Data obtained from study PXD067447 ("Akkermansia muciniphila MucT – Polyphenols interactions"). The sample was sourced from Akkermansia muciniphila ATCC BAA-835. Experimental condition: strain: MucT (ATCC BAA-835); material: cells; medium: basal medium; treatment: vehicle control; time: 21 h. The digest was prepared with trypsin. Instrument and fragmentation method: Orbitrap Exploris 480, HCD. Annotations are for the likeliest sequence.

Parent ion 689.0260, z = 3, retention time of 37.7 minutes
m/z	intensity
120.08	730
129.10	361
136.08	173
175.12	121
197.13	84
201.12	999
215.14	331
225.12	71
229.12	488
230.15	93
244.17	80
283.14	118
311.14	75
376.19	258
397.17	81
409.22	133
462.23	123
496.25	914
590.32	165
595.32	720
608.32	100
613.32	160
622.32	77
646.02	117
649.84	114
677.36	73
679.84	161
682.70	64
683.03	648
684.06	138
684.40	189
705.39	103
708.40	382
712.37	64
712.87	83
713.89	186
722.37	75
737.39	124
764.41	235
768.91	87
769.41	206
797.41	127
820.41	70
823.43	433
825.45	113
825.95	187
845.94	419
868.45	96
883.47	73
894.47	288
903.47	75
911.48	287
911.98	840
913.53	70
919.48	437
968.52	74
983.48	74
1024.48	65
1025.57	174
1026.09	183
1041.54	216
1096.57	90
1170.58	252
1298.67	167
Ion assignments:
- y1 +R, 175.12
- y4 +EAS, 462.23
- y5 +K, 590.32
- y6 +F, 737.39
- y12++, 712.87
- y13++ +L, 769.41
- y14++ +L, 825.95
- y15++ +D, 883.47
- y16++ +G, 911.98
- y16+++, 608.32
- y17++ +L, 968.52
- y17+++, 646.02
- y16-NH3++, 903.47
- b2-H2O, 225.12
- b4-H2O, 397.17
- b8-H2O, 894.47
- a2, 215.14
- prec-H2O+++, 683.03
- immonium F, 120.08
Possible sequences: {"ELGDLLN(+0.98)RSESLFKEASR": 0.80, "ELGDLLNR(+0.98)SESLFKEASR": 0.05}
Protein match: Uncharacterized protein (Amuc_1985, B2UNT0)
Species: Akkermansia muciniphila